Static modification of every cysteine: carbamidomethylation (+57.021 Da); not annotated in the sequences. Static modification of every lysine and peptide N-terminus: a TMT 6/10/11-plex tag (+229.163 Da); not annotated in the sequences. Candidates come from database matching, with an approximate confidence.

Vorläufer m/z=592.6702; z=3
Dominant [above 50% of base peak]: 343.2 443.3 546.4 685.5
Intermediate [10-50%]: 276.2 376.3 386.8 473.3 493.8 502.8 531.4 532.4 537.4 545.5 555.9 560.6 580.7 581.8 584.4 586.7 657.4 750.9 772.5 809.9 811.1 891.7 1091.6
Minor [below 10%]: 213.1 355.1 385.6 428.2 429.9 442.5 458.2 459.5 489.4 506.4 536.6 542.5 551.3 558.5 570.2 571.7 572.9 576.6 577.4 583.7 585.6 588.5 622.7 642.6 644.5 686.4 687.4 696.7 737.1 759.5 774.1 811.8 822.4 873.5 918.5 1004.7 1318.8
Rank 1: LTSWSSLSPDPK
Posterior probability: 99%
Modifications: only the fixed ones | Formula: C75[13C]8H132N16[15N]2O24 | Calculated mass: 1774.9871 Da | Explained intensity: 52% | Bond coverage: 7 of 11 | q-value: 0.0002 | Organism: Homo sapiens | Observed mass: 1774.989 Da
Interpreted peaks:
546.4  b8(2+)
685.5  y4
443.3  y6(2+)
343.2  b1 or y4(2+)
473.3  y2
586.7  precursor-H2O(3+)
1091.6  b8
493.8  b7-H2O(2+)
891.7  b6
502.8  b7(2+)
386.8  y5(2+)
772.5  y5
531.4  b3
376.3  y1
537.4  b8-H2O(2+)
1004.7  b7
588.5  y3
686.4  y4+i
873.5  b6-H2O

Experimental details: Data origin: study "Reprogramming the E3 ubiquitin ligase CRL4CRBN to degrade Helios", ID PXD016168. The sample was sourced from Homo sapiens. The protease here was trypsin. Mass spectrometer Orbitrap Fusion Lumos, fragmentation CID. The fragment scans are low resolution (about ±0.5 m/z).